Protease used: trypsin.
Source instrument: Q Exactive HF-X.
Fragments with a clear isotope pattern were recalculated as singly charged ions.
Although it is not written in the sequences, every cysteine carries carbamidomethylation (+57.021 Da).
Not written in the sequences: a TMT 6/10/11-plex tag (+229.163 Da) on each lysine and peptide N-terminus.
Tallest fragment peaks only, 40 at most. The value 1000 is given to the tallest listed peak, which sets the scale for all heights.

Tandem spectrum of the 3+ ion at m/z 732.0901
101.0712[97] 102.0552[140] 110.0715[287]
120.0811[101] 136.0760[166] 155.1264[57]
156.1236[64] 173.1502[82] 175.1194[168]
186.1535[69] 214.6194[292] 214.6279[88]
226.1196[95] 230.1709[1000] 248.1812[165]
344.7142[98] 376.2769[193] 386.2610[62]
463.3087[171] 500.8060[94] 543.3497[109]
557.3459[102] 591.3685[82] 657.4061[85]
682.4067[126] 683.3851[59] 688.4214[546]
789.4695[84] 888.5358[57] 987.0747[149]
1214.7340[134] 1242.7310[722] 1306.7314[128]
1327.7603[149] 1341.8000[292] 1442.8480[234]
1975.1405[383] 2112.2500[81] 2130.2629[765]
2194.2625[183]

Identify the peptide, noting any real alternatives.
M(+15.99)GKLCIEVTPQSK
ID confidence: very high, 99%

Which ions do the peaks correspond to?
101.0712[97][imm. Q] 102.0552[140][imm. E] 110.0715[287][?]
120.0811[101][?] 136.0760[166][?] 155.1264[57][?]
156.1236[64][?] 173.1502[82][?] 175.1194[168][?]
186.1535[69][?] 214.6194[292][?] 214.6279[88][?]
226.1196[95][?] 230.1709[1000][cleaved tag] 248.1812[165][?]
344.7142[98][y4++] 376.2769[193][y1] 386.2610[62][?]
463.3087[171][y2] 500.8060[94][?] 543.3497[109][?]
557.3459[102][?] 591.3685[82][y3] 657.4061[85][?]
682.4067[126][?] 683.3851[59][?] 688.4214[546][y4]
789.4695[84][y5] 888.5358[57][y6] 987.0747[149][?]
1214.7340[134][?] 1242.7310[722][b7-CH4SO] 1306.7314[128][b7]
1327.7603[149][?] 1341.8000[292][b8-CH4SO] 1442.8480[234][b9-CH4SO]
1975.1405[383][?] 2112.2500[81][?] 2130.2629[765][?]
2194.2625[183][precursor]

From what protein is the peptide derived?
ATP-binding cassette sub-family E member 1 (ABCE1, P61221), residues 34 to 46.

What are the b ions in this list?
b7.

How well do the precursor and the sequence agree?
Calculation gives m/z 732.0896, hence an error of +0.7 ppm.